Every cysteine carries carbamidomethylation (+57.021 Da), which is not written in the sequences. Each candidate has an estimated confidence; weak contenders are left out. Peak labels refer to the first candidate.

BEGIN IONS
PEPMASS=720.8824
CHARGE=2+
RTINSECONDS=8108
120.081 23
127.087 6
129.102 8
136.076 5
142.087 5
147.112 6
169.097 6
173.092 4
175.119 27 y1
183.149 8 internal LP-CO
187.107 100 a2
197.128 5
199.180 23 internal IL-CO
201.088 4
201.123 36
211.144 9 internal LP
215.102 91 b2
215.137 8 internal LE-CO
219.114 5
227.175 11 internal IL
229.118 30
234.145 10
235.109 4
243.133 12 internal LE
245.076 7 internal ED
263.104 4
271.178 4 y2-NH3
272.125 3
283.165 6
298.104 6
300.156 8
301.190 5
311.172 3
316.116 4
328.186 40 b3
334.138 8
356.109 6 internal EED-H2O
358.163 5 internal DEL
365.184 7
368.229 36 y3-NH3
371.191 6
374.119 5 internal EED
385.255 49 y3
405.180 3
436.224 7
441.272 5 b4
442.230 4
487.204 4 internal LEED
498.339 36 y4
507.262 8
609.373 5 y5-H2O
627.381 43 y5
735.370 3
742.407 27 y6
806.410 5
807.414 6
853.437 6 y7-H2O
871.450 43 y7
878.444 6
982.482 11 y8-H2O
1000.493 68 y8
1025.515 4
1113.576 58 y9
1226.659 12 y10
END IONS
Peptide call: DVILEEDELPLR
P(correct): 0.99
Mods: none
Precursor error: -0.4 ppm
Intensity explained: 74%
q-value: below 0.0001
From protein: Serine--tRNA ligase (serS, B4EV93)
Protein positions: 247-258
Observed mass: 1439.750 Da
Apparently also in the isolation window: VEADFAAEVAAMSK (2+, m/z 719.85): y1 147.11, b2 229.12, y2 234.15, b3 300.16, y3 365.18, y4 436.22, y5 507.26, y7 735.37, y8 806.41

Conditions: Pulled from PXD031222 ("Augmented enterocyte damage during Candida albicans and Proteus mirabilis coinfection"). The study covers Candida albicans and Proteus mirabilis HI4320. Conditions of this sample: strain: HI4320; medium: KBM cell culture medium; treatment: none (unconditioned medium); time: 5 h. Digestion of the proteins employed trypsin. Run on Q Exactive HF.